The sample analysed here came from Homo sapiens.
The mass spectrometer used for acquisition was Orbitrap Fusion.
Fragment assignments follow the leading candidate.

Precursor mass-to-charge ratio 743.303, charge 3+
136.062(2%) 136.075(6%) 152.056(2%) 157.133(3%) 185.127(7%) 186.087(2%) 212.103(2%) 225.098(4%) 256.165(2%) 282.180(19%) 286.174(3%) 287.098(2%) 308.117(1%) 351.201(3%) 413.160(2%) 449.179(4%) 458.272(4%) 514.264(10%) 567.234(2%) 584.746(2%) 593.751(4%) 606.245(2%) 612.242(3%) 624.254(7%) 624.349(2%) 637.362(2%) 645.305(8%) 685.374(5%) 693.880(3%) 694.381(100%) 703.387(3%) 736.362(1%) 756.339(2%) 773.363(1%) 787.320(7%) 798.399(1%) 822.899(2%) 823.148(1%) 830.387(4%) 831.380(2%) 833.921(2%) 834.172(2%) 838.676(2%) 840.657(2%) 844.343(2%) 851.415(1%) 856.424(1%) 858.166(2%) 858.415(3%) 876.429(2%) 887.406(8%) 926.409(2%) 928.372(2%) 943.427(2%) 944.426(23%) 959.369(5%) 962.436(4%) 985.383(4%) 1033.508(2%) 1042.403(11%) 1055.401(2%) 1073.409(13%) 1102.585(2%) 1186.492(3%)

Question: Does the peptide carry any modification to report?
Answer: Yes. What should be reported: phosphorylation on S19 and a heavy SILAC label on R21.

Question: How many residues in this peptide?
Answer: 21 residues long.

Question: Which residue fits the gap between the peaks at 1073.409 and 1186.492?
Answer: Spacing 113.083 -> leucine or isoleucine (L/I), residue mass 113.084.

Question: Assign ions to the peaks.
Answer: 185.127 is y1 | 282.180 is y2 | 449.179 is y3 | 612.242 is y4 | 985.383 is y8 | 1042.403 is y9 | 225.098 is b2 | 413.160 is b4 | 567.234 is b6 | 624.254 is b7 | 787.320 is b8 | 844.343 is b9 | 959.369 is b10 | 1073.409 is b11 | 1186.492 is b12 | 593.751 is b12++ | 351.201 is y3-H3PO4 | 514.264 is y4-H3PO4 | 645.305 is y5-H3PO4 | 773.363 is y6-H3PO4 | 830.387 is y7-H3PO4 | 887.406 is y8-H3PO4 | 944.426 is y9-H3PO4 | 606.245 is b7-H2O | 1055.401 is b11-H2O | 584.746 is b12-H2O++ | 186.087 is int GQ | 212.103 is int GPG | 287.098 is int GDN | 136.075 is Y immonium | 831.380 is y7-H3PO4 isotope

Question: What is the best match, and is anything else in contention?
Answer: HSMGPGGYGDNLGGGQMYS(+79.97)PR(+10.01)
Match confidence: firm, 99%

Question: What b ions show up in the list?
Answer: b2, b4, b6, b7, b8, b9, b10, b11 and b12.